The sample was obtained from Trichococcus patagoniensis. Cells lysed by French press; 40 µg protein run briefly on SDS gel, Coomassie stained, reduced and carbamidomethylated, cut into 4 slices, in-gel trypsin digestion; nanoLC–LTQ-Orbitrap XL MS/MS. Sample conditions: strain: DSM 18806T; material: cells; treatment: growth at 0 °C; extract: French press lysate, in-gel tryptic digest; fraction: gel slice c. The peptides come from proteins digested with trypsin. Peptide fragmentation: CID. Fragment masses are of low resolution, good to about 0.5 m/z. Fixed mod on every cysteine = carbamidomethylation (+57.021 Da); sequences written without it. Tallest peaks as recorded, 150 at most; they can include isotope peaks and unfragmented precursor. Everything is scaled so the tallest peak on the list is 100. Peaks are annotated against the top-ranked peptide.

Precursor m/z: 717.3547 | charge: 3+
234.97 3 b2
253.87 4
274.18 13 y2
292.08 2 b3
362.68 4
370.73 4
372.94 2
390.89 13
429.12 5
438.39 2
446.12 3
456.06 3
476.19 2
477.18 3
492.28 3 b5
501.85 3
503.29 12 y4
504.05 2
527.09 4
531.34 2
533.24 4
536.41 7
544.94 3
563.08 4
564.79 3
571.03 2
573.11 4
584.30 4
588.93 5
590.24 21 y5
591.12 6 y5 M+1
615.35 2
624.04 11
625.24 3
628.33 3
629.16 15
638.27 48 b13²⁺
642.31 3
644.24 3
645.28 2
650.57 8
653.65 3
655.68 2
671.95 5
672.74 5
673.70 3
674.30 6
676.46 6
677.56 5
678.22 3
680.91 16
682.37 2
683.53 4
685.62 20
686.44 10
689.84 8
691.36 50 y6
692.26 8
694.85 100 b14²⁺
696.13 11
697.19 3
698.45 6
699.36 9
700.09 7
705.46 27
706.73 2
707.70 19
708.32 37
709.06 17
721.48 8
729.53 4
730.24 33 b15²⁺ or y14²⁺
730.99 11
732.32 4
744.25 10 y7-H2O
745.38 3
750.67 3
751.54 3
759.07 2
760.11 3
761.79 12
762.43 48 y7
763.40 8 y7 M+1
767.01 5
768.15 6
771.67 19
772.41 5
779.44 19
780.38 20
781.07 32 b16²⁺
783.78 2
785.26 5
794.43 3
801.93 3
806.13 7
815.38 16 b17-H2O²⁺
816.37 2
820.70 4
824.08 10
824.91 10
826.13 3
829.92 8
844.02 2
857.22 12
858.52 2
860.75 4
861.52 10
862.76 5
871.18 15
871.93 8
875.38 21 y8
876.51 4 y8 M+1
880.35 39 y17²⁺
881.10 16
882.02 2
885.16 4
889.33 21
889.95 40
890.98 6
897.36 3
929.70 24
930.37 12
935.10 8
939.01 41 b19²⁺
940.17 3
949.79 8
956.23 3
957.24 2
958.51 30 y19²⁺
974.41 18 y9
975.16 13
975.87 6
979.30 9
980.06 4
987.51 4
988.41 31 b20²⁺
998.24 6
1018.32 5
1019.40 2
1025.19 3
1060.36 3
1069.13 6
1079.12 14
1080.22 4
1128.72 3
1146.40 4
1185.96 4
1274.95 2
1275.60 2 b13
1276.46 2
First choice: SM[Oxidation]GVTAEKDSGPVLATSNDVR
How sure: high, 99%
Next best: none
Molecular formula: C87H148N26O35S; Bond coverage: 12 of 20; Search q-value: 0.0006; Measured neutral mass: 2149.042 Da; Residues the ladder does not order: S1-M2, A6-P12, N18-D19